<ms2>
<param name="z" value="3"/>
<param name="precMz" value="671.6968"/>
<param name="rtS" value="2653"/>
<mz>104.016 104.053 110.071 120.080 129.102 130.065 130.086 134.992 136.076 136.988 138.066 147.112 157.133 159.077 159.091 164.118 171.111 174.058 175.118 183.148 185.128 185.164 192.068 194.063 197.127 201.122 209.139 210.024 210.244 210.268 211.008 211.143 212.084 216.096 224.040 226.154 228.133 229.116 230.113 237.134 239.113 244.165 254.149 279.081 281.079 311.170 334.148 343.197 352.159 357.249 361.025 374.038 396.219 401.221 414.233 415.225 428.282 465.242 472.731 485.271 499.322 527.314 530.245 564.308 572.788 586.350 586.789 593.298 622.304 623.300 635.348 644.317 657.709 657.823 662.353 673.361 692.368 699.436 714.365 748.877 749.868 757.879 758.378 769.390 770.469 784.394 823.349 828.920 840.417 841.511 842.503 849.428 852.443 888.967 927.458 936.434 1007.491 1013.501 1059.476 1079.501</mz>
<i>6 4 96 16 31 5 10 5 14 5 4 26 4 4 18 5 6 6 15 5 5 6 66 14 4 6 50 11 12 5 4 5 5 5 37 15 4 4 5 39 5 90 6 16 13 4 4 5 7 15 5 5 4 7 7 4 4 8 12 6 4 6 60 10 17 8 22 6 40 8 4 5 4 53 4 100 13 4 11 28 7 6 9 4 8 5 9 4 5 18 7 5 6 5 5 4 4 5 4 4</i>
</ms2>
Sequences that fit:
1. HVDLVAGHDDIAALSAALPK (prob. 99%)
Formula: C89H145N25O28
Monoisotopic mass: 2012.0691 Da
Mass error: -0.3 ppm
Bond coverage: 17 of 19
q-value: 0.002
Observed mass: 2012.069 Da
Peak labels:
- y1, 147.11
- y2, 244.17
- y3, 357.25
- y4, 428.28
- y5, 499.32
- y6, 586.35
- y7, 699.44
- y8, 770.47
- y9, 841.51
- y18 2+, 888.97
- b2, 237.13
- b3, 352.16
- b4, 465.24
- b5, 564.31
- b6, 635.35
- b7, 692.37
- b9 2+, 472.73
- b10, 1059.48
- b10 2+, 530.25
- b11 2+, 586.79
- b12 2+, 622.30
- b13 2+, 657.82
- b14 2+, 714.37
- b15 2+, 757.88
- b17 2+, 828.92
- y1-H2O, 129.10
- y1-NH3, 130.09
- y2-H2O, 226.15
- b3-H2O, 334.15
- b15-H2O 2+, 748.88
- b16-H2O 2+, 784.39
- a2, 209.14
- internal IA-CO, 157.13
- internal SA, 159.08
- internal VA, 171.11
- internal LP-CO, 183.15
- internal IA, 185.13
- internal LS, 201.12
- internal LP, 211.14
- internal VAG, 228.13
- internal DL, 229.12
- internal SAA, 230.11
- internal AALS, 343.20
- immonium H, 110.07
- b15 2+ isotope, 758.38

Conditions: Proteins were proteolysed with trypsin. Note that the instrument was Q Exactive HF.